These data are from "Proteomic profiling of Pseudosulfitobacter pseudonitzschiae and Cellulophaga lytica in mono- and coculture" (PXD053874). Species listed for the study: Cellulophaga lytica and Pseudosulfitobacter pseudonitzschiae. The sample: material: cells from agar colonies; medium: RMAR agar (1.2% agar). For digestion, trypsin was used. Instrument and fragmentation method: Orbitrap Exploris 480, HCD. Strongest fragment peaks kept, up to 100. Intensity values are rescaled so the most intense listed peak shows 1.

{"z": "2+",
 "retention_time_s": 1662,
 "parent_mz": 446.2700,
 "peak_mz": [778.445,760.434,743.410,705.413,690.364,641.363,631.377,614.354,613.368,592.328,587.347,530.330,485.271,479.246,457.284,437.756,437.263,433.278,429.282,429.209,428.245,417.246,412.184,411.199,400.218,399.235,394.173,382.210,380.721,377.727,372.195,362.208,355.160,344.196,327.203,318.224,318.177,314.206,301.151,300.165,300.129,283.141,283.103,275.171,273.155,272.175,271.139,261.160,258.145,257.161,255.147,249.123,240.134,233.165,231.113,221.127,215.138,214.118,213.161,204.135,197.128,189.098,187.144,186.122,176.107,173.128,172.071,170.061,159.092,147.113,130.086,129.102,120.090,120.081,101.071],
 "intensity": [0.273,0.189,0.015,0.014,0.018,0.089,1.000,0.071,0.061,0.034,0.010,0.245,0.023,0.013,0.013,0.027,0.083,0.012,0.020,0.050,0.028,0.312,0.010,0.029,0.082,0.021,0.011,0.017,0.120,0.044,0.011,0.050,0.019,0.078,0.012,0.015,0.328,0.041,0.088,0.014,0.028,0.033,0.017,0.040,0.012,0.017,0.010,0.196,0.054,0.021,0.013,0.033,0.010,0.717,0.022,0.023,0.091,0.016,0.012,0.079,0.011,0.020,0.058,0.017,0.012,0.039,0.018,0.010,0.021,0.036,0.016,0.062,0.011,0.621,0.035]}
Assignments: 147.113 y1 | 204.135 y2 | 318.177 y3 | 417.246 y4 | 530.330 y5 | 631.377 y6 | 778.445 y7 | 261.160 b2 | 362.208 b3 | 129.102 y1-H2O | 130.086 y1-NH3 | 186.122 y2-H2O | 300.165 y3-H2O | 301.151 y3-NH3 | 399.235 y4-H2O | 400.218 y4-NH3 | 613.368 y6-H2O | 614.354 y6-NH3 | 760.434 y7-H2O | 380.721 y7-H2O^2 | 344.196 b3-H2O | 457.284 b4-H2O | 233.165 a2 | 437.263 p-H2O^2 | 437.756 p-NH3^2 | 172.071 int NG | 187.144 int TL-CO | 197.128 int TL-H2O | 213.161 int LV | 214.118 int VN | 215.138 int TL | 221.127 int FT-CO | 231.113 int FT-H2O | 249.123 int FT | 271.139 int VNG | 314.206 int TLV | 327.203 int LVN | 120.081 imm F
Leading candidate: LFTLVNGK
Probability correct: 99%
Alternatives: nothing close
Mods: none | Formula: C42H70N10O11 | Bond coverage: 7 of 7 | Protein: DNA-directed RNA polymerase subunit beta (rpoB, F0RA30) | Taxon: Cellulophaga lytica